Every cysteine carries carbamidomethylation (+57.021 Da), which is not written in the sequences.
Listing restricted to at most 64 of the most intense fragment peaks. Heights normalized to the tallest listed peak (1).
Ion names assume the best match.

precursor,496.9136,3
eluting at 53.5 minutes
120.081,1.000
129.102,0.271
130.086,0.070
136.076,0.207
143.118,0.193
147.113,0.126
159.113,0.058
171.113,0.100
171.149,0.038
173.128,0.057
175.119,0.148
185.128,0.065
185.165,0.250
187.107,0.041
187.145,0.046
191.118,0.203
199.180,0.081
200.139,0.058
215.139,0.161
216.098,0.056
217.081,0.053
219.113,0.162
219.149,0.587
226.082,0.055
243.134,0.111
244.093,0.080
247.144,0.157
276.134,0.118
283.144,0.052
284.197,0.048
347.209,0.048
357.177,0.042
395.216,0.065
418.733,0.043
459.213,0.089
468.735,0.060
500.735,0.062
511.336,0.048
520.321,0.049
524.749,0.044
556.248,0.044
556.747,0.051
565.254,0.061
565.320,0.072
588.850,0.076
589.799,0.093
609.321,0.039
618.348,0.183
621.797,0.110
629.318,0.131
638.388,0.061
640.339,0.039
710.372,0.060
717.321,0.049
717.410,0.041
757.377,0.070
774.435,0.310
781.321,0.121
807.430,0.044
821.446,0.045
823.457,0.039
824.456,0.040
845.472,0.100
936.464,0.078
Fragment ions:
175.119	y1
459.213	y3
629.318	y5
757.377	y6
500.735	y8 2+
565.254	y9 2+
621.797	y10 2+
247.144	b2
395.216	y3-CH4SO
565.320	y5-CH4SO
936.464	y8-CH4SO
468.735	y8-CH4SO 2+
556.248	y9-H2O 2+
556.747	y9-NH3 2+
589.799	y10-CH4SO 2+
219.149	a2
357.177	int IEN
120.081	imm F
Peptide: FVIENEQGLHM[Oxidation]R
Probability: 95%
Also possible: none
Calculated monoisotopic mass: 1487.7191 Da
Precursor mass error: -0.1 ppm
Cleavages seen: 7 of 11
Precursor neutral mass: 1487.719 Da
Order taken from the database: F1-V2, N5-E6, G8-L9, H10-M11

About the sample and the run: Label-free metaproteomics of stool microbes from healthy volunteers and ulcerative colitis patients, run in parallel with 16S rRNA sequencing, to find proteins differing between the groups. A subset of samples was also enriched with a biotinylated fluorophosphonate probe to profile active serine hydrolases. Recorded for this sample: organism: human gut microbiota; material: fecal microbes (stool). Digestion: trypsin. Instrument = Orbitrap Fusion; fragmentation = HCD.